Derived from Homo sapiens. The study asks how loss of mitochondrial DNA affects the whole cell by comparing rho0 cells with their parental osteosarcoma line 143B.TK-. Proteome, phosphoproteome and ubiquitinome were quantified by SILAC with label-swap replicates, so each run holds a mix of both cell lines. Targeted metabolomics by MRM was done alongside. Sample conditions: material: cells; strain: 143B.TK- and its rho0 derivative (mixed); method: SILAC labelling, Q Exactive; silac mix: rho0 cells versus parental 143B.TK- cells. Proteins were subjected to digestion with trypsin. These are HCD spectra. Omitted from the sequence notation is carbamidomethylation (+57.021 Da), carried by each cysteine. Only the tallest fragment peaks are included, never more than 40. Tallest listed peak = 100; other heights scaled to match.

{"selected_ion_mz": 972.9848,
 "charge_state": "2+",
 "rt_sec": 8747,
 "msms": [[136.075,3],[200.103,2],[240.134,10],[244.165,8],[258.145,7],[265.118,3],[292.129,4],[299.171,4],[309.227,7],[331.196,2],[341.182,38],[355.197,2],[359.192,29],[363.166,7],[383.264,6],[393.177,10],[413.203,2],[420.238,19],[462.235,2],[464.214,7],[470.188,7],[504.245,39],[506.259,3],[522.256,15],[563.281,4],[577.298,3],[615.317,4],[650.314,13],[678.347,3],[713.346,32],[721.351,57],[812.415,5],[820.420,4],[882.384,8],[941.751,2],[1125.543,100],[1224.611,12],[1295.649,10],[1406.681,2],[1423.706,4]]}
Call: [Carbamyl]-TITYQAVPSEVPNEEPK
Confidence: 99%
Chemical formula: C85H133N21O31; Precursor error: +3.8 ppm; Backbone bonds with an ion: 9 of 16; Species: Homo sapiens; Order not fixed by the main ion series: T1-I2, P8-E10, P12-E15, P16-K17
What each peak is:
1125.543  y10
721.351  b6
504.245  b4-H2O
341.182  b3-H2O
713.346  y6
359.192  b3
522.256  b4
650.314  b5
1224.611  y11
240.134  b2-H2O
393.177  internal-TYQ
1295.649  y12
244.165  y2
363.166  internal-YQA
464.214  internal-TYQA
258.145  b2
470.188  internal-PNEE
812.415  y7
292.129  internal-YQ
820.420  b7
1423.706  y13
299.171  internal-QAV
265.118  internal-TY
136.075  immonium Y
506.259  internal-ITYQ
462.235  internal-YQAV
413.203  internal-VPSE
1406.681  y13-NH3
200.103  internal-QA
355.197  y3-H2O
331.196  a3